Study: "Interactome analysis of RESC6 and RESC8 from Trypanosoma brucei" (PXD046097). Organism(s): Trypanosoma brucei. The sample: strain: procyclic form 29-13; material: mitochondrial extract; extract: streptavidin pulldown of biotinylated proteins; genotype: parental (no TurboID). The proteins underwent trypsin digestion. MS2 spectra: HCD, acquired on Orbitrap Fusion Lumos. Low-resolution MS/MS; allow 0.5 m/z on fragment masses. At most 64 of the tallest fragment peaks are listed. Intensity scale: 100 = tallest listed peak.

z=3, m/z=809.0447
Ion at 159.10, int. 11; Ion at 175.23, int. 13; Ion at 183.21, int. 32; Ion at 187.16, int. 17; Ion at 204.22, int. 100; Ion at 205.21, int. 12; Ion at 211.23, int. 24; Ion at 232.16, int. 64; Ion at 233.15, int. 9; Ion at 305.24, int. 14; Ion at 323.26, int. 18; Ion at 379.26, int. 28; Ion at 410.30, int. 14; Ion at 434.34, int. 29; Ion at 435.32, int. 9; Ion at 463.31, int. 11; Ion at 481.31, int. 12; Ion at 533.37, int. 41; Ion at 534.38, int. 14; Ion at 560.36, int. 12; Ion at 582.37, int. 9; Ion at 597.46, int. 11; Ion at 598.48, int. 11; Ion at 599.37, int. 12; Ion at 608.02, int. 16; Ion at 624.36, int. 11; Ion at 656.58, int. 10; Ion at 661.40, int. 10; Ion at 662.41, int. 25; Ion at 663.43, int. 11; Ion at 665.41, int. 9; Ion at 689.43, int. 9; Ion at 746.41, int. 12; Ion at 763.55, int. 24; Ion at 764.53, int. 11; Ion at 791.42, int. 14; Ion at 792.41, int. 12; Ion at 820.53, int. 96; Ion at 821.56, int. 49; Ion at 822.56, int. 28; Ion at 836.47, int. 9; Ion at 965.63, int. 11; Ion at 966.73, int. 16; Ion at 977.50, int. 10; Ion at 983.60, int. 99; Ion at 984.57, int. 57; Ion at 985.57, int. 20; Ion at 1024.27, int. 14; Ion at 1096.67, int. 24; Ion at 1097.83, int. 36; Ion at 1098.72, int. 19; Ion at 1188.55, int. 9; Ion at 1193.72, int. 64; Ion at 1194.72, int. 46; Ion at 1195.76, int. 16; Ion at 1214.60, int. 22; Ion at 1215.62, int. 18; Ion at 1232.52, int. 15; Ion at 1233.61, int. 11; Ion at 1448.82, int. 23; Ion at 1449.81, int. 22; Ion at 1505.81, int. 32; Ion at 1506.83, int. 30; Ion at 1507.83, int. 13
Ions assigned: 175.23 [y1] | 204.22 [a2] | 232.16 [b2] | 379.26 [b3] | 434.34 [y4] | 435.32 [y4 13C] | 533.37 [y5] | 534.38 [y5 13C] | 582.37 [y17+++] | 597.46 [y11++] | 608.02 [b12-H2O++] | 656.58 [b13-H2O++] | 662.41 [y6] | 663.43 [y6 13C] | 665.41 [b13++] | 763.55 [y7] | 764.53 [y7 13C] | 820.53 [y8] | 821.56 [y8 13C] | 965.63 [y9-H2O] | 966.73 [y19++] | 977.50 [b9] | 983.60 [y9] | 984.57 [y9 13C] | 1024.27 [y20++] | 1096.67 [y10] | 1097.83 [y21++] | 1193.72 [y11] | 1194.72 [y11 13C] | 1214.60 [b12-H2O] | 1215.62 [b12-H2O 13C] | 1232.52 [b12] | 1233.61 [b12 13C] | 1448.82 [y14] | 1449.81 [y14 13C] | 1505.81 [y15] | 1506.83 [y15 13C]
Ranking: {"C(+57.02)AFDSTTHGPGTPLYGTEVGTTR": "99%"}
Monoisotopic mass: 2424.1016 Da; Precursor error: +4.4 ppm; Share of listed intensity explained: 74%; Backbone bonds with an ion: 15 of 22; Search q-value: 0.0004; Species: Trypanosoma brucei; Observed mass: 2424.112 Da; Order not shown by the fragments: C1-A2, S5-T6, T7-H8, P10-T12, G20-T22